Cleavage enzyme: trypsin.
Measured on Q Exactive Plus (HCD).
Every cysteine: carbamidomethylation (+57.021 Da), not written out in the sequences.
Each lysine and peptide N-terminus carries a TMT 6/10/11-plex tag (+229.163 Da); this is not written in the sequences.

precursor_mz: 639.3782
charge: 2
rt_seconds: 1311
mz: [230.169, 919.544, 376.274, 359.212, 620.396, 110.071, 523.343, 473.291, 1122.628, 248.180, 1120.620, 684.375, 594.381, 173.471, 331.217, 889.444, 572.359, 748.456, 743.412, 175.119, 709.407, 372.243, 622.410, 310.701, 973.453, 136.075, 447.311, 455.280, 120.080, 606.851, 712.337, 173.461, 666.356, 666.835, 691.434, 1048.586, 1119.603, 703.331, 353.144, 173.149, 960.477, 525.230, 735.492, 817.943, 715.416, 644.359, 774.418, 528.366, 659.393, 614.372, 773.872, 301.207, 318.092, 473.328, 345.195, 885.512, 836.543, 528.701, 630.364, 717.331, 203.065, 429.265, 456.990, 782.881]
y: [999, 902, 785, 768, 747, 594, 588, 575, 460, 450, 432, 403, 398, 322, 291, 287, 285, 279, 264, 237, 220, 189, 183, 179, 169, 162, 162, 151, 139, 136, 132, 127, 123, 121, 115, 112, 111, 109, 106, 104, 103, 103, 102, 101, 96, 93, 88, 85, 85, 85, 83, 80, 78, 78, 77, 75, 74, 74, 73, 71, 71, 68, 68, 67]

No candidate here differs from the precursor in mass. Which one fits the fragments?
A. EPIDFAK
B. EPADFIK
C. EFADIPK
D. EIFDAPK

A fits best. The b and y ions that match come to 7 for A, 3 for B, 4 for C and 5 for D.

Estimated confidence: very high, 99%
Ions assigned: 120.080 -> immonium F | 230.169 -> intact tag | 331.217 -> a1 | 359.212 -> b1 | 376.274 -> y1 | 447.311 -> y2 | 594.381 -> y3 | 684.375 -> b4 | 709.407 -> y4 | 919.544 -> y6